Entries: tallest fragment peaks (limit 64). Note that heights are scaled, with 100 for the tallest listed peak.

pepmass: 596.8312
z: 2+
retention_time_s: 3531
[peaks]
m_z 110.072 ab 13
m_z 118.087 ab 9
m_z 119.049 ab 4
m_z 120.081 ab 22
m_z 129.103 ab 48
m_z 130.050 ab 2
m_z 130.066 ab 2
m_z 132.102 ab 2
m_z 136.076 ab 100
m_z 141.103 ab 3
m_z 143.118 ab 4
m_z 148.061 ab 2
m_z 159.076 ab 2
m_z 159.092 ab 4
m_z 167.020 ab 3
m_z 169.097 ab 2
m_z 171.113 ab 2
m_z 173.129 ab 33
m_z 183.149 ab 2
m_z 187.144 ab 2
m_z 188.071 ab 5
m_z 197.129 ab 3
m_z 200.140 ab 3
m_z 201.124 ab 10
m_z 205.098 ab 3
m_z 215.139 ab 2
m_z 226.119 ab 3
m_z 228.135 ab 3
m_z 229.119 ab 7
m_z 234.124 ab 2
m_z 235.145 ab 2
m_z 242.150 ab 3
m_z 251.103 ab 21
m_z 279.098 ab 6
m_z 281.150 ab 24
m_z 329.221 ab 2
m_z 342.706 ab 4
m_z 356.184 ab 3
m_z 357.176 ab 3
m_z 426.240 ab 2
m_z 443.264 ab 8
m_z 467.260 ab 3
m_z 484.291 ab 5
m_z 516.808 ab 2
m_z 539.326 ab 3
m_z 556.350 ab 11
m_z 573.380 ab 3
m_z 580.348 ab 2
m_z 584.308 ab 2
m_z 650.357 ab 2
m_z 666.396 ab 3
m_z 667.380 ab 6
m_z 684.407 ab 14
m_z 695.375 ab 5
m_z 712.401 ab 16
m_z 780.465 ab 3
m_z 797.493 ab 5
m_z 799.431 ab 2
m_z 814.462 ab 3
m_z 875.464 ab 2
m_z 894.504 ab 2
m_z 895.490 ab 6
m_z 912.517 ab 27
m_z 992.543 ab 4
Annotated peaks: 136.076 (Y immonium), 173.129 (a2), 912.517 (b8), 281.150 (y2), 251.103 (DY-CO internal), 684.407 (b6), 556.350 (b5), 201.124 (b2), 118.087 (y1), 443.264 (b4), 229.119 (LD internal), 279.098 (DY internal), 895.490 (b8-NH3), 667.380 (b6-NH3), 797.493 (b7), 484.291 (KNLQ internal), 992.543 (y8), 342.706 (b6 2+), 200.140 (NL-CO internal), 357.176 (QLD internal), 780.465 (b7-NH3), 539.326 (b5-NH3), 228.135 (NL internal), 242.150 (LQ internal), 666.396 (b6-H2O), 894.504 (b8-H2O), 426.240 (b4-NH3), 329.221 (b3)
Hits:
#1 SLKNLQLDYV, probability 99%
Molecular formula: C54H89N13O17
Calculated monoisotopic mass: 1191.6499 Da
Error: -1.8 ppm
Explained intensity: 63%
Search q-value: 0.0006
Measured neutral mass: 1191.648 Da
Residues whose order the peaks leave open: S1-L2

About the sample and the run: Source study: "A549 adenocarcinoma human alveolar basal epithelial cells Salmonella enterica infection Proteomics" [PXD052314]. The study covers Escherichia coli and Homo sapiens. These peptides were analyzed without prior protease digestion. Fragment spectra were generated by HCD and measured on Orbitrap Exploris 480.